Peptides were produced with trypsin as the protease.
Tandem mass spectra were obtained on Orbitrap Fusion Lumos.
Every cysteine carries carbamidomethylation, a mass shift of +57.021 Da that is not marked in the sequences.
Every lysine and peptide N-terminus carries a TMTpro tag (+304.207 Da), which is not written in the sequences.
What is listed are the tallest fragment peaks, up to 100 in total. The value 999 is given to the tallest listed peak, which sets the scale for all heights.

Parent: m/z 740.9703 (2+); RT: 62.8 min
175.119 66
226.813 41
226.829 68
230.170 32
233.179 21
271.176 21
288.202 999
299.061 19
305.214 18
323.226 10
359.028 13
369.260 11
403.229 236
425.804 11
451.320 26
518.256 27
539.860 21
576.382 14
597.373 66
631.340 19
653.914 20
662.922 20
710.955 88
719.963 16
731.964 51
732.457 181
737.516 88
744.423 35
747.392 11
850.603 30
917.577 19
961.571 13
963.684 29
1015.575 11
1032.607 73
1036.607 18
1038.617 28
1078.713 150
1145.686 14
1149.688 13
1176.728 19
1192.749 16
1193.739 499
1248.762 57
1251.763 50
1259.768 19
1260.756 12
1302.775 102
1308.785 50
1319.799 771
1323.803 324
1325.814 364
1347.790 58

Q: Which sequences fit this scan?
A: KILDDLR, 0.99

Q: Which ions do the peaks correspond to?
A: 175.12 (y1); 271.18 (y2-NH3); 288.20 (y2); 305.21 (whole tag); 403.23 (y3); 518.26 (y4); 539.86 (b4^2); 597.37 (b5^2); 631.34 (y5); 653.91 (b6^2); 731.96 (precursor-H2O^2); 732.46 (precursor-NH3^2); 737.52 (b1); 744.42 (y6); 850.60 (b2); 963.68 (b3); 1078.71 (b4); 1193.74 (b5)